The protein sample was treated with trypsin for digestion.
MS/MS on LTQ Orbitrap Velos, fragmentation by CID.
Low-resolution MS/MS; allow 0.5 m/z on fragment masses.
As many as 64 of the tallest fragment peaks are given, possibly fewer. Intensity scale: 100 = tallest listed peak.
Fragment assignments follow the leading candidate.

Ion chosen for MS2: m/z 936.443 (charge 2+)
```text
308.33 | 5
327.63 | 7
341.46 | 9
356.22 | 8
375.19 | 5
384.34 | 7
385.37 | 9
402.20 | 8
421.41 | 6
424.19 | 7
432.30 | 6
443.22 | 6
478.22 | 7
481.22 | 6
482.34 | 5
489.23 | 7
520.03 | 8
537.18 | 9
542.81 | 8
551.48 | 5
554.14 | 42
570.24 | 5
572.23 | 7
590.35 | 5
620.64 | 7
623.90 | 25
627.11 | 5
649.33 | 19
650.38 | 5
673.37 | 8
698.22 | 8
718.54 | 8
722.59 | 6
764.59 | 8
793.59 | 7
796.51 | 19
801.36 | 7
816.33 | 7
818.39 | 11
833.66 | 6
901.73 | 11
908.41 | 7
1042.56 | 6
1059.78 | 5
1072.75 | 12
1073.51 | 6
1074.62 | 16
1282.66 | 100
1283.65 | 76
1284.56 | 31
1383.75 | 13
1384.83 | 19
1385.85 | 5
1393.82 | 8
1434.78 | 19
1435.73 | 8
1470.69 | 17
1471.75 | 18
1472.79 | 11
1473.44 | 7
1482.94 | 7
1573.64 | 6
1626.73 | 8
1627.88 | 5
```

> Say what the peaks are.
* 432.30 = y4
* 649.33 = y6
* 796.51 = y7
* 537.18 = y9^2
* 1282.66 = y11
* 1470.69 = y13
* 402.20 = b5
* 590.35 = b7
* 1626.73 = b16
* 908.41 = y8-17
* 384.34 = b5-18
* 572.23 = b7-18
* 1383.75 = y12 or b13
* 650.38 = y6 isotope
* 1283.65 = y11 isotope
* 1471.75 = y13 isotope
* 1627.88 = b16 isotope

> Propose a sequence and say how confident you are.
GSGSLSTPIFEFC[+57.0215]GADVK
Conf.: 99%
Alternatives: none in contention

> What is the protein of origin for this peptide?
Thioredoxin domain-containing protein 8 (TXNDC8, A0A8D0J108), residues 100 to 117.

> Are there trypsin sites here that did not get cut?
It has none.